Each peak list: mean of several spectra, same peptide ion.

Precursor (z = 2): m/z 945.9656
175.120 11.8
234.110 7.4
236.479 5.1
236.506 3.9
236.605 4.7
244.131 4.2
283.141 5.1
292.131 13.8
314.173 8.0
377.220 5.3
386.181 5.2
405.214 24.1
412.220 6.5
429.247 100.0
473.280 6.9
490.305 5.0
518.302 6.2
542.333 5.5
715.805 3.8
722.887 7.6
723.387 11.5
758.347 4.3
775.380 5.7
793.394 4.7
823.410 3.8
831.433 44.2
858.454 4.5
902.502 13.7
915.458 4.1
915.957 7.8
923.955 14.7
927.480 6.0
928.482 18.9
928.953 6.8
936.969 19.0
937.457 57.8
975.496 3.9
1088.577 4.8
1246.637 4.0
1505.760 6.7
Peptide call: NDRTGTGTLSIFGHQMR (prob. 99%)
PTMs: none | Molecular formula: C78H127N27O26S | Theoretical neutral mass: 1889.9166 Da | Explained intensity: 40% | Backbone bonds with an ion: 8 of 16 | Protein match: Thymidylate synthase (thyA, P0A884) | Location: 19-35 | Order taken from the database: N1-D2, T4-T6, G7-T8, S10-I11, F12-Q15
Fragment assignments: 175.120 y1, 775.380 y6, 975.496 y8, 1088.577 y9, 1246.637 y11, 1505.760 y14, 831.433 y15^2, 386.181 b3, 793.394 b15^2, 758.347 y6-NH3, 936.969 parent-H2O^2, 937.457 parent-NH3^2, 405.214 internal-SIFG

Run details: This sample is of Escherichia coli origin. The peptide ions were fragmented by HCD.